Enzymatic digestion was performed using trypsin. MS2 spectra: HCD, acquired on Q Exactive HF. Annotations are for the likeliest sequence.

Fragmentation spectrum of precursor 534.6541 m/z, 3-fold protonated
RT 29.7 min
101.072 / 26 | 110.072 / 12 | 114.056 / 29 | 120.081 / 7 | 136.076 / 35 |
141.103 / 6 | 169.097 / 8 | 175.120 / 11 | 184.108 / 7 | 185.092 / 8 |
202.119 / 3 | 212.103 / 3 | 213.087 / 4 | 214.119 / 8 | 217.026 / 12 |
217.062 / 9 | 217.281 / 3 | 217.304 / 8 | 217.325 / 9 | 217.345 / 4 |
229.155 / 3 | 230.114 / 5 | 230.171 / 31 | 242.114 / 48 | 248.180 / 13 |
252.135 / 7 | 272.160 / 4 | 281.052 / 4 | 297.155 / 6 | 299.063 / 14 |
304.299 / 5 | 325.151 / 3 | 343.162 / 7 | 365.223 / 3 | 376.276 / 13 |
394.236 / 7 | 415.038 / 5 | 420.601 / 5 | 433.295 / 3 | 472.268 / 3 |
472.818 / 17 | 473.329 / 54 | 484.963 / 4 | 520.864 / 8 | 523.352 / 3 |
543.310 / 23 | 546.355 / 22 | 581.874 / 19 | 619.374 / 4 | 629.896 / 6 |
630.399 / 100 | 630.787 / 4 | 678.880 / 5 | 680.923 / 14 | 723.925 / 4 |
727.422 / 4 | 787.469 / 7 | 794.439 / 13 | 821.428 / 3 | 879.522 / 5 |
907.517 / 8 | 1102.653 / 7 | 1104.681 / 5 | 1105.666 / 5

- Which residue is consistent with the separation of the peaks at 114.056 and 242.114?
  The residue mass of glutamine (Q) is 128.059, which matches the gap of 128.058.

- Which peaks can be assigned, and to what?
  y1 376.276
y2 473.329
y4++ 472.818
y5++ 546.355
y6++ 581.874
y7++ 630.399
y7+++ 420.601
y8++ 680.923
b1 114.056
b2 242.114
b3 343.162
b3-H2O 325.151
a2 214.119
internal PA-CO 141.103
internal PA 169.097
internal QT-CO 202.119
internal QT-H2O 212.103
internal QT 230.114
internal FNK(+229.16) 619.374
internal PAFNK(+229.16) 787.469
immonium Q 101.072
immonium F 120.081
cleaved tag 230.171

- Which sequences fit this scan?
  {"(+42.01)-AQTPAFNK(+229.16)PK(+229.16)": "confident"}